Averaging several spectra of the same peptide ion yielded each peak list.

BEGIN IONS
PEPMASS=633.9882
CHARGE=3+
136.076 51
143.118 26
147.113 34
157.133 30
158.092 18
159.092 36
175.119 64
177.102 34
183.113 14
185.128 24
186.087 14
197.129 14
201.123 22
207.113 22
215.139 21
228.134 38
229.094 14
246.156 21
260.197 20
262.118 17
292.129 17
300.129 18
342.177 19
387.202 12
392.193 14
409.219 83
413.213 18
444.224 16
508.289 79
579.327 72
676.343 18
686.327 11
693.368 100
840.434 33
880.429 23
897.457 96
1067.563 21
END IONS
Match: LNNAWSFGLGFNAVYAR
Confidence: 99%
Modifications: none
Elemental formula: C89H126N24O23
Calculated monoisotopic mass: 1898.9428 Da
Cleavages seen: 13 of 16
Source protein: Long-chain fatty acid transport protein (fadL, P10384)
Protein positions: 161-177
Protein's organism: Escherichia coli
Matched peaks: 175.119 [y1], 246.156 [y2], 409.219 [y3], 508.289 [y4], 579.327 [y5], 693.368 [y6], 840.434 [y7], 897.457 [y8], 1067.563 [y10], 228.134 [b2], 342.177 [b3], 413.213 [b4], 686.327 [b6], 158.092 [y1-NH3], 392.193 [y3-NH3], 676.343 [y6-NH3], 880.429 [y8-NH3], 186.087 [NA internal], 229.094 [NN internal], 262.118 [FN internal], 292.129 [SFG internal], 300.129 [NNA internal], 136.076 [imm(Y)], 159.092 [imm(W)]

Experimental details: Taxon: Escherichia coli. The experiment used HCD for fragmentation.